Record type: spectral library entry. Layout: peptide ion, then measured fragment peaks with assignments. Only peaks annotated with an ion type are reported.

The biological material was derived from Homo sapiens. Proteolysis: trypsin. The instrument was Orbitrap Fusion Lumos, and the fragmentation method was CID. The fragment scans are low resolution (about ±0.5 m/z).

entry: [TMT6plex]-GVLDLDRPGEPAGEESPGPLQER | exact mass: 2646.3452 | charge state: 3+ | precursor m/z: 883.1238
# m/z (Th)	Intensity	label
1649.89	6	y16
1367.73	29	y13+i
1366.76	27	y13
1264.73	5	b10-NH3
1198.64	7	y11
1108.95	6	b20(2+)
1018.00	100	y19(2+)
1013.60	5	y9+i
1012.58	9	y9
981.63	7	b7-NH3
926.88	21	b16(2+)
917.69	7	b16-H2O(2+)
903.93	92	y17(2+)
865.58	10	y8-H2O
843.56	22	b6+i
842.58	44	b6
818.92	15	b14(2+)
797.44	6	y7+i
796.55	18	y7
727.58	5	b5
725.86	8	b12(2+)
699.46	6	y6
641.67	48	b10(2+)
615.46	17	b4+i
614.46	52	b4
386.25	8	b2
Reliability: secure

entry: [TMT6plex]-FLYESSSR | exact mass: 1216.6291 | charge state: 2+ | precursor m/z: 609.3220
# m/z (Th)	Intensity	label
1043.65	18	b7
1025.61	12	b7-H2O
1015.59	4	a7
956.63	19	b6
938.58	13	b6-H2O
928.66	3	a6
869.58	24	b5
851.55	7	b5-H2O
842.59	7	y7+i
841.53	48	y7
782.54	100	b4
754.56	9	a4
729.45	4	y6+i
728.42	33	y6
653.50	28	b3
625.47	4	a3
600.46	67	prec-H2O(2+)
565.34	11	y5
548.31	3	y5-NH3
490.46	33	b2
472.48	3	b2-H2O
462.40	8	a2
436.27	71	y4
419.27	5	y4-NH3
418.29	5	y4-H2O
377.32	30	b1
349.32	15	y3 or a1
332.26	4	y3-NH3
245.18	6	y2-NH3
175.16	3	y1
Reliability: secure